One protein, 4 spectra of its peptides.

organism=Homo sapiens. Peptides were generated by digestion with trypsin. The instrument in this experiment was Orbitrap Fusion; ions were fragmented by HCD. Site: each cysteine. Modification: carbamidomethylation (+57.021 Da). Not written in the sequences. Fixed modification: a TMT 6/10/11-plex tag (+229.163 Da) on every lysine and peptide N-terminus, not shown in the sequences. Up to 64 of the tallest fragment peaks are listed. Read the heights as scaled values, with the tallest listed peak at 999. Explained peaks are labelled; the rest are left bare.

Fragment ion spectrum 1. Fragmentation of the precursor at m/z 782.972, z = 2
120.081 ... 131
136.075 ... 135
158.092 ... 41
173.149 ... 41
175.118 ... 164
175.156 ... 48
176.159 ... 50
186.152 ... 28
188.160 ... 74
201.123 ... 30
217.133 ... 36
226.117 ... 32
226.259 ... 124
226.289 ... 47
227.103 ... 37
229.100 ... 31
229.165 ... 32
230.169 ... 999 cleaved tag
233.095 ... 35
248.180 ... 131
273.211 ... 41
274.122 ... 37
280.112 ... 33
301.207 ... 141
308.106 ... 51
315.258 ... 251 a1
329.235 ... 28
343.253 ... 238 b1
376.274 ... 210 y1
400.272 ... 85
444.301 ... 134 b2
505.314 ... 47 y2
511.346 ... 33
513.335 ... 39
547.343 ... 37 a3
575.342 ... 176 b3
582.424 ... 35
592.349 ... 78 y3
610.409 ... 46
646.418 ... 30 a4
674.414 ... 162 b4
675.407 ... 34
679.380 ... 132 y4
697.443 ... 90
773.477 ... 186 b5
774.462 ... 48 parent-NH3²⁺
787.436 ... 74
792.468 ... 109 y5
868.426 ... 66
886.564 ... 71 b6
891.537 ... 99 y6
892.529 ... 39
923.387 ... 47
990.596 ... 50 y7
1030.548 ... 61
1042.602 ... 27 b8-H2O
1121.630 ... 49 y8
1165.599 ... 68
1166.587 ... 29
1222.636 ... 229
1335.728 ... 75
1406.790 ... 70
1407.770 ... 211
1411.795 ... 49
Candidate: LTMVVLSSEK
Match probability: 99%

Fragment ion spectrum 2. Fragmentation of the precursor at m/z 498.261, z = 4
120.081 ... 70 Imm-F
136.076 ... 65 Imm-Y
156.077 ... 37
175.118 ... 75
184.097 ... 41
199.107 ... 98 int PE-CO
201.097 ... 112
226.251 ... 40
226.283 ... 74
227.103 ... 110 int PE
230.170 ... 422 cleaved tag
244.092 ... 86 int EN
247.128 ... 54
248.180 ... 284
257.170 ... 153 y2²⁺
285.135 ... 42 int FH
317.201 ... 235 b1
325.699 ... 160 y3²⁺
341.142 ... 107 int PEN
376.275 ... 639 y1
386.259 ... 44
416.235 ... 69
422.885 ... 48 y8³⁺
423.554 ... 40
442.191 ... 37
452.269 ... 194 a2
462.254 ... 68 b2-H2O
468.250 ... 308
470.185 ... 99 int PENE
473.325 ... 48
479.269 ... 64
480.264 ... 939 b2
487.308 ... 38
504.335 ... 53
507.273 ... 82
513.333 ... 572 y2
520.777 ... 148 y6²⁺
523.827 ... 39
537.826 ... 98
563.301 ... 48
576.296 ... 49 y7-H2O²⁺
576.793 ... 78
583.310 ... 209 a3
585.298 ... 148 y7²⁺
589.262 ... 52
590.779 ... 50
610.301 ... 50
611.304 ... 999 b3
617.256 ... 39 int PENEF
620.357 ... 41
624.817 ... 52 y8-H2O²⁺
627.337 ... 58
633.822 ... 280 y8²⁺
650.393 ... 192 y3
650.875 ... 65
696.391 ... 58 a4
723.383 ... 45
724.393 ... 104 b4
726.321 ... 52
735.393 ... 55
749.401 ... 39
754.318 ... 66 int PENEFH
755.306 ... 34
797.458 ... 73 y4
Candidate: SYMIPENEFHHK
Match probability: 99%

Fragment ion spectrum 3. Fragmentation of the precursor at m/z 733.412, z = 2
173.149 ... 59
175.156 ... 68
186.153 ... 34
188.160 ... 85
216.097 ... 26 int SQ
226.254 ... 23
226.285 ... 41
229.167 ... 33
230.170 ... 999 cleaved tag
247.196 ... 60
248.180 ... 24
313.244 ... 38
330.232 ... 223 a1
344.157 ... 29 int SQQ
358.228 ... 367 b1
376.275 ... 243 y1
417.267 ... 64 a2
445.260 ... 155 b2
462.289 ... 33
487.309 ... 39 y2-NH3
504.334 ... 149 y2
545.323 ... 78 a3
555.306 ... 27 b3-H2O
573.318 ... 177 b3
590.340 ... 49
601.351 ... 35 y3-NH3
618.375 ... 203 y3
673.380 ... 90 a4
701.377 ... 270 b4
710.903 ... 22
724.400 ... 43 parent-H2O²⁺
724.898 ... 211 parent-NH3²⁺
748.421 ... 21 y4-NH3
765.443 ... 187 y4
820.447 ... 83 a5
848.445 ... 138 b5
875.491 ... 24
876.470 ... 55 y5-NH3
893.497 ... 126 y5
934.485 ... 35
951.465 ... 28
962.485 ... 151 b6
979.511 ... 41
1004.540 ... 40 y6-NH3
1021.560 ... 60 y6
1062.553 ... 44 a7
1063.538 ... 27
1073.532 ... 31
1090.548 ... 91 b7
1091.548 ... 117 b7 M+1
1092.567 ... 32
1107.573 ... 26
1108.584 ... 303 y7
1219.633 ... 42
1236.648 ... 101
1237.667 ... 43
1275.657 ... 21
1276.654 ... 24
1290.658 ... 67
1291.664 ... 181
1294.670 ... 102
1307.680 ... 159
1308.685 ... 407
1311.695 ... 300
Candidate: QSQQFNQK
Match probability: 99%

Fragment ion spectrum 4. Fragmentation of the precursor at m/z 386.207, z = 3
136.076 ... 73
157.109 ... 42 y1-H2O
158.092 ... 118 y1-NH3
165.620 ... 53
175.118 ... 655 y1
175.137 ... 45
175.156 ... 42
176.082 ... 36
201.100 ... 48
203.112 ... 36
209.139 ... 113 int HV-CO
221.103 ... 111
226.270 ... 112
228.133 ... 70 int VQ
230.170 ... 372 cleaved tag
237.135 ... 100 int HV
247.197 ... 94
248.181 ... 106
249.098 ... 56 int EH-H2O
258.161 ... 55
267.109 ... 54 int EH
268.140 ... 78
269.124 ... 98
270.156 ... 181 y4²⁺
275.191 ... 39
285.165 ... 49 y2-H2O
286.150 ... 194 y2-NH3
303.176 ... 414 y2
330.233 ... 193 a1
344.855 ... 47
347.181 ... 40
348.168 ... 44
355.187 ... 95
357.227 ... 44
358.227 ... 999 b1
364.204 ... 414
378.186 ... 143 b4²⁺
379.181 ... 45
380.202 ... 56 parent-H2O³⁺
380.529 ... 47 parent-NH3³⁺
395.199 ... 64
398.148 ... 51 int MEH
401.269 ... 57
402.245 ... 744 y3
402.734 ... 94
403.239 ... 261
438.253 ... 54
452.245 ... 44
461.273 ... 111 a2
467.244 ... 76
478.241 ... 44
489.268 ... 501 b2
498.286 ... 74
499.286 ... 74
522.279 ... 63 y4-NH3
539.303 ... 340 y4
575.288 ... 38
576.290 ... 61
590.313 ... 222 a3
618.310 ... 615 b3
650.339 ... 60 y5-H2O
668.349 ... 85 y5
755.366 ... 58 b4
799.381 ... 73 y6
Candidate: QMEHVQR
Match probability: 99%

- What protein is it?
  THO complex subunit 2 (THOC2, Q8NI27).